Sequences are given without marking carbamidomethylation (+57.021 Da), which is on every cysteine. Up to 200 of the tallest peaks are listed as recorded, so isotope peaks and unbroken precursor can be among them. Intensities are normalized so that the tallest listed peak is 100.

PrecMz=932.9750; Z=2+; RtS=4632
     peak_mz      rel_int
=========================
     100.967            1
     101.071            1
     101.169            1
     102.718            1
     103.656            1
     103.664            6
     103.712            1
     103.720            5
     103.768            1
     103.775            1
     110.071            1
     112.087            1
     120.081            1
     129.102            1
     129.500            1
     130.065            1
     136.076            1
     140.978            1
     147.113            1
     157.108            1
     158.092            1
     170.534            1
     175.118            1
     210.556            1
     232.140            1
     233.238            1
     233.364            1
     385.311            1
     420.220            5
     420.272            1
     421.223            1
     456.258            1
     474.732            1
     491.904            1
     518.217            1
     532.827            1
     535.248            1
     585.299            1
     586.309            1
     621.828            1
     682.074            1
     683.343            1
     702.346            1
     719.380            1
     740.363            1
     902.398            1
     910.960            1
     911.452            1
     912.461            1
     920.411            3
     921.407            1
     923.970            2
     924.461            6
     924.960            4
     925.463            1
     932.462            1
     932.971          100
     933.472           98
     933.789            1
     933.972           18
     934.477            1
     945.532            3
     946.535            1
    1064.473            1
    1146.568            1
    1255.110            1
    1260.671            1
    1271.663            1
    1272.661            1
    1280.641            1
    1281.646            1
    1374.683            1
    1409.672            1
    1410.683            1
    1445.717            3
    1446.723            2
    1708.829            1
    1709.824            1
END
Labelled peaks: y1 (175.118), y2 (232.140), y4 (420.220), y5 (535.248), y9 (945.532), y12 (1280.641), y13 (1409.672), y16 (1708.829), b4 (456.258), b5 (585.299), b8 (920.411), b10 (1146.568), b13 (1445.717), y1-H2O (157.108), y1-NH3 (158.092), y5-NH3 (518.217), y7-NH3 (702.346), b8-H2O (902.398), b11-NH3 2+ (621.828), precursor-H2O 2+ (923.970), precursor-NH3 2+ (924.461), precursor 2+ (932.971), Imm-R-NH3 (112.087), Imm-Y (136.076), y4 isotope (421.223), b8 isotope (921.407), precursor-NH3 2+ isotope (924.960), precursor-NH3 2+ 2nd isotope (925.463), precursor 2+ isotope (933.472), precursor 2+ 2nd isotope (933.972), precursor 2+ 3rd isotope (934.477), y9 isotope (946.535), y12 isotope (1281.646), y13 isotope (1410.683), b13 isotope (1446.723), y16 isotope (1709.824)
Candidate: RAVEEGYDILLADTSGR (secure, 99%)
PTMs: none
Formula: C79H129N23O29
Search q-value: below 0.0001
Protein: SRP54-type proteins GTP-binding domain-containing protein (AXG93_2675s1060, A0A176VQK1)
Taxon: Marchantia polymorpha
Observed mass: 1863.935 Da

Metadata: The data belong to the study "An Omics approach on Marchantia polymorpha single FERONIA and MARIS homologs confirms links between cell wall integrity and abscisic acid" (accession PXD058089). The sample under study is from Marchantia polymorpha. The study compares Marchantia polymorpha knock-down mutants of the FERONIA homolog (Mpfer-1) and the MARIS homolog (Mpmri-1) with wild-type Tak-1 and Tak-2 by transcriptomics and proteomics. It asks how these cell wall integrity components regulate defense and abscisic acid responses. Conditions of this sample: run type: fraction series; material: thallus with rhizoids; pooled conditions: Tak-1, Tak-2, Mpfer-1, Mpmri-1; extract: strong cation exchange fractionation; fraction: SCX fraction 8. Digestion enzyme: trypsin. Tandem mass spectra were obtained on Q Exactive Plus by means of HCD fragmentation.